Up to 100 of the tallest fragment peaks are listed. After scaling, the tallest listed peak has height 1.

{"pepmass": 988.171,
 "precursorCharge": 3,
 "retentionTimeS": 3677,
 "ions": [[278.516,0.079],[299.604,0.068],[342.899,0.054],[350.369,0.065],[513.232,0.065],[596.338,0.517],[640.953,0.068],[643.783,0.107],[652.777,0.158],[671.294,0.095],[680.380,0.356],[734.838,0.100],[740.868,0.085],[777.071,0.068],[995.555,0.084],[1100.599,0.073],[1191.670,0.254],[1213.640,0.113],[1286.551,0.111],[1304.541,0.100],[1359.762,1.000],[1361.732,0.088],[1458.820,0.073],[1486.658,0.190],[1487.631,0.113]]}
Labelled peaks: y8 = 995.56, y10 +PV = 1191.67, y10^2+ = 596.34, y12 +PA = 1359.76, y12^2+ = 680.38, y13 +V = 1458.82, b5 = 513.23, b7 +SA = 671.29, b14 = 1304.54, b14^2+ = 652.78, b14-H2O = 1286.55, b14-H2O^2+ = 643.78, b16-H2O = 1486.66, b16-NH3 = 1487.63
Proposed sequence: [Gln->pyro-Glu]-QKGDTSASTTAGDTLSVPAPVVQHEELIK, probability 90%
Bond coverage: 7 of 28
Order not shown by the fragments: Q1-T5, S6-A7, S8-T14, L15-S16, P18-A19, P20-V21, V22-K29

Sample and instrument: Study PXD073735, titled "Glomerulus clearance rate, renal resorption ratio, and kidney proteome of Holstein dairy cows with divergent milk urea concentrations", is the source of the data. organism=Bos taurus. Experimental condition: strain: German Holstein; material: kidney cortex and medulla; medium: total mixed ration, 15% crude protein. The proteins were cleaved with trypsin. Instrument of acquisition: Q Exactive HF.